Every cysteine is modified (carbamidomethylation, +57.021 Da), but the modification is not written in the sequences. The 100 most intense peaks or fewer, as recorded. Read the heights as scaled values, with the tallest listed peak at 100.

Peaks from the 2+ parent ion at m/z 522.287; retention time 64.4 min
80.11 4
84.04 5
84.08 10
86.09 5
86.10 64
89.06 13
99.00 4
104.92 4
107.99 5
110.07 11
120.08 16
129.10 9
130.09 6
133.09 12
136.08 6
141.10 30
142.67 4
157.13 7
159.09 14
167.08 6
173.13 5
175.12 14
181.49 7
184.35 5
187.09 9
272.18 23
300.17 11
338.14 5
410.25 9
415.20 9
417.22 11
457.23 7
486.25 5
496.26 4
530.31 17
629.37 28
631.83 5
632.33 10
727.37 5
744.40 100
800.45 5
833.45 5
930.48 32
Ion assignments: 175.12 [y1+ +R] | 417.22 [y3+ +NQ] | 530.31 [y4+ +L] | 629.37 [y5+ +V] | 744.40 [y6+ +D] | 930.48 [y7+ +W] | 300.17 [b2+ +IW] | 415.20 [b3+ +D] | 727.37 [y6-NH3+] | 457.23 [y7-NH3++] | 272.18 [a2+] | 84.04 [imm. Q-NH3] | 86.10 [imm. L/I] | 159.09 [imm. W]
Possible peptides:
- IWDVLNQR (99%)
Molecular formula: C47H74N14O13 | Calculated monoisotopic mass: 1042.5560 Da | Explained intensity: 60% | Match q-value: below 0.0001 | Species: Toxoplasma gondii | Precursor neutral mass: 1042.559 Da

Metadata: organism=Toxoplasma gondii ME49. Recorded for this sample: strain: ME49; extract: in-gel tryptic digest. Enzymatic digestion was performed using trypsin. Data acquired on Orbitrap Eclipse.